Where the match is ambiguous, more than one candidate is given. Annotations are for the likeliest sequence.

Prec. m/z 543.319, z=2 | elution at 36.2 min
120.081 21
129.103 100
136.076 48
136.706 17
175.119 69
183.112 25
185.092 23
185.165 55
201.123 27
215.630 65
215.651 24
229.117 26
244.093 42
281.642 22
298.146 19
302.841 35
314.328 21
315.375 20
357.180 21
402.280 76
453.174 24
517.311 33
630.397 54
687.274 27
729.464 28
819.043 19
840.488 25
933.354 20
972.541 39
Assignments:
175.119: y1
201.123: a2
229.117: b2
357.180: b3
402.280: y3
517.311: y4
630.397: y5
729.464: y6
840.488: y7-17
972.541: y8
Candidate peptides: {"IDQVLDKVR": 0.99}
Modified residues: none; Molecular formula: C47H84N14O15; Matched intensity: 39%; Bond coverage: 7 of 8

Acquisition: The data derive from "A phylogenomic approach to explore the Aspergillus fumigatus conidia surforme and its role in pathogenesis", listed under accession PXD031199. Sample details: material: conidial surface peptides (trypsin shaving); medium: potato dextrose agar. The protease used was trypsin. Tandem mass spectra were obtained on Q Exactive HF.